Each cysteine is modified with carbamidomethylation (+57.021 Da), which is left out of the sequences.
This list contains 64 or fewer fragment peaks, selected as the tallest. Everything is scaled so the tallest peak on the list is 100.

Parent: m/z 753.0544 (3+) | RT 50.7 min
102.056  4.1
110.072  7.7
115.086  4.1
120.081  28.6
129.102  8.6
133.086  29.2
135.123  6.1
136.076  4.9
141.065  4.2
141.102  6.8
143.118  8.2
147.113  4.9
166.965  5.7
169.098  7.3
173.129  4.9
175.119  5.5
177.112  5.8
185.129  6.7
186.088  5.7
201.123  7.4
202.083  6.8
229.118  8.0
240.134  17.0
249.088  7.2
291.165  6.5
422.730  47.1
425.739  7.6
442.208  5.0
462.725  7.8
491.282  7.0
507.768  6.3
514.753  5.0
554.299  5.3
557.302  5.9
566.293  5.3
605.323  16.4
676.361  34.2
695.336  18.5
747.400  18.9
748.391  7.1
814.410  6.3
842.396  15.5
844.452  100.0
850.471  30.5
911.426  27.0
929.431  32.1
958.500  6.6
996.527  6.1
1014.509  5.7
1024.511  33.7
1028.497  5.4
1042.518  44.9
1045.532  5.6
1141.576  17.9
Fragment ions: 147.113 (y1) | 291.165 (y3) | 491.282 (y5) | 605.323 (y6) | 676.361 (y7) | 747.400 (y8) | 844.452 (y9) | 422.730 (y9++) | 958.500 (y10) | 1045.532 (y11) | 229.118 (b2) | 566.293 (b5) | 695.336 (b6) | 842.396 (b7) | 929.431 (b8) | 1042.518 (b9) | 129.102 (y1-H2O) | 1028.497 (y11-NH3) | 514.753 (y11-NH3++) | 911.426 (b8-H2O) | 1024.511 (b9-H2O) | 201.123 (a2) | 814.410 (a7) | 141.102 (int PA-CO) | 169.098 (int PA) | 186.088 (int AN) | 202.083 (int SN) | 240.134 (int PAA) | 102.056 (imm. E) | 110.072 (imm. H) | 120.081 (imm. F)
Interpretation: LDLSHEFSLVASNPAANSLGSK (near certain, 99%)
Modifications: none | Molecular formula: C98H157N27O34 | Error: +1.2 ppm | Bonds covered: 15 of 21 | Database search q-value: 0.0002 | From protein: Kinesin-like protein KIF20B (Kif20b, Q80WE4) | Order taken from the database: L1-D2, L3-H5, V10-A11, S18-L19, G20-S21

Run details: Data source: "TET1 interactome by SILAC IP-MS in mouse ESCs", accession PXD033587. The sample originates from Mus musculus. Sample conditions: material: embryonic stem cells; silac mix: Tet1 FLAG IP (light) vs empty vector IP (heavy). For digestion, trypsin was used. Instrument: LTQ Orbitrap Velos; fragmentation: HCD.